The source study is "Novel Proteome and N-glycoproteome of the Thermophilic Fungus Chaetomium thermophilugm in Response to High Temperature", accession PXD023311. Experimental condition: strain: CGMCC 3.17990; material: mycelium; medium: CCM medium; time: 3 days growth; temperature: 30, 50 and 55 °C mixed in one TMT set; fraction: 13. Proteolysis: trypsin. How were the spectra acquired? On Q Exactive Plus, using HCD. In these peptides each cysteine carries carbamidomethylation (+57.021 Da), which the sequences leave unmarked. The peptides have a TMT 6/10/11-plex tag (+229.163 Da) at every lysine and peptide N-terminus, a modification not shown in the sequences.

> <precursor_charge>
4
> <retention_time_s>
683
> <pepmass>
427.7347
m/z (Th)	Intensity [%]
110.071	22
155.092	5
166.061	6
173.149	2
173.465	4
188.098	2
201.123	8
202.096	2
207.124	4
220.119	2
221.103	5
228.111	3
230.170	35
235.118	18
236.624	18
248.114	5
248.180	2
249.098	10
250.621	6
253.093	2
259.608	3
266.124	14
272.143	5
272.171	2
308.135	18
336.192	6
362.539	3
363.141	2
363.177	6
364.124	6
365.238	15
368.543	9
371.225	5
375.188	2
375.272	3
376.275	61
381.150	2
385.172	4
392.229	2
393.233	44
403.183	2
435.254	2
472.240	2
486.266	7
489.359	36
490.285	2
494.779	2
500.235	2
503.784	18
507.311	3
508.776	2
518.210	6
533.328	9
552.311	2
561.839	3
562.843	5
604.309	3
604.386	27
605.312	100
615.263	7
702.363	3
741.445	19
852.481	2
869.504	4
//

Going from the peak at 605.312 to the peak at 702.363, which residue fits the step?
Gap: 97.051 | Match: proline (P) | Residue mass: 97.053

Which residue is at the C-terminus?
Lysine, written K.

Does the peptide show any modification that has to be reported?
Modifications to report: none.

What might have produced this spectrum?
YPDPHQHDLK
Reliability: confident

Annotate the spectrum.
m/z 110.071: immonium H
m/z 207.124: int(PH-28)
m/z 230.170: tag ion
m/z 235.118: int(PH)
m/z 253.093: int(HD)
m/z 266.124: int(HQ)
m/z 336.192: y6^3+
m/z 363.177: int(PHQ)
m/z 365.238: a1
m/z 368.543: y7^3+
m/z 371.225: y4^2+
m/z 376.275: y1
m/z 381.150: int(QHD)
m/z 393.233: b1
m/z 403.183: int(HQH)
m/z 435.254: y5^2+
m/z 489.359: y2
m/z 490.285: b2
m/z 494.779: y6-18^2+
m/z 500.235: int(PHQH)
m/z 503.784: y6^2+
m/z 518.210: int(HQHD)
m/z 552.311: y7^2+
m/z 604.386: y3
m/z 605.312: b3
m/z 615.263: int(PHQHD)
m/z 702.363: b4
m/z 741.445: y4
m/z 852.481: y5-17
m/z 869.504: y5

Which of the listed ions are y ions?
y1, y2, y3, y4, y5, y6 and y7.

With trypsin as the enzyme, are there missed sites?
The peptide contains none.

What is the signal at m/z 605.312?
m/z 605.312 is identified as b3, representing the first 3 residues (YPD), charge 1+.

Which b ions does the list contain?
b1, b2, b3 and b4.